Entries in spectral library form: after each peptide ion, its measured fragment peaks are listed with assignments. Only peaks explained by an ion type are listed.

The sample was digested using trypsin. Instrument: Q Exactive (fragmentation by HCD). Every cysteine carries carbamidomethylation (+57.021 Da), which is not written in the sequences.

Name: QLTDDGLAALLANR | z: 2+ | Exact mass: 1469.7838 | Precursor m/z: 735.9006
143.12 38.4 internal GL-CO
171.11 48.6 internal GL
175.12 65.2 y1
214.15 100.0 a2
242.15 23.4 b2
326.17 29.2 b3-NH3
586.37 36.1 y5
657.41 58.9 y6
726.89 64.7 precursor-H2O^2
728.44 97.7 y7
898.54 82.1 y9
1013.56 49.4 y10
1128.60 41.9 y11
1229.63 95.9 y12
//
Conf.: 0.99

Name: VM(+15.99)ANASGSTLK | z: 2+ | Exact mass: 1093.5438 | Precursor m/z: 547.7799
129.10 100.0 y1-H2O
130.09 57.4 y1-NH3
147.11 88.1 y1
183.11 23.6 b2-CH4SO
216.10 9.6 internal ASG
242.19 8.6 y2-H2O
247.11 49.0 b2
254.15 8.6 b3-CH4SO
260.20 31.5 y2
343.23 8.9 y3-H2O
361.25 18.9 y3
505.30 19.6 y5
515.78 14.2 precursor-CH4SO^2
592.33 28.5 y6
663.37 25.2 y7
777.41 32.5 y8
831.42 8.6 y9-NH3
848.44 92.1 y9
931.48 12.2 y10-CH4SO
//
Conf.: 0.99

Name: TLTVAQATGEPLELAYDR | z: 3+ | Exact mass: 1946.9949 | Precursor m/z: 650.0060
136.08 100.0 immonium Y
175.12 56.7 y1
187.14 50.8 a2
197.13 13.9 b2-H2O
215.14 59.6 b2
290.15 14.9 y2
298.18 15.0 b3-H2O
340.19 19.1 internal EPL
356.22 11.3 internal LEL
435.20 10.1 y3-H2O
488.76 16.2 y8^2
524.24 42.1 y4
637.33 40.1 y5
766.37 47.7 y6
879.45 19.9 y7
976.51 58.6 y8
//
Conf.: 0.99

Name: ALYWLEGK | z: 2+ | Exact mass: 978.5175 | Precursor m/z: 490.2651
129.10 15.3 y1-H2O
130.09 6.3 y1-NH3
136.08 93.1 immonium Y
147.11 7.3 y1
157.13 100.0 a2
159.09 10.8 immonium W
185.13 23.9 b2
186.12 7.4 y2-H2O
204.13 47.3 y2
215.14 4.0 internal LE-CO
243.13 3.6 internal LE
249.16 5.3 internal LY-CO
272.18 9.3 internal WL-CO
277.16 1.7 internal LY
300.17 7.4 internal WL
315.17 26.2 y3-H2O
322.16 20.6 internal YW-CO
333.18 28.3 y3
348.19 1.9 b3
350.15 37.3 internal YW
429.21 3.0 internal WLE
446.26 40.7 y4
463.23 11.2 internal LYW
592.28 3.2 internal YWLE
614.32 1.7 y5-H2O
615.31 2.0 y5-NH3
632.34 31.1 y5
777.39 1.7 y6-H2O
795.40 30.7 y6
//
Conf.: 0.99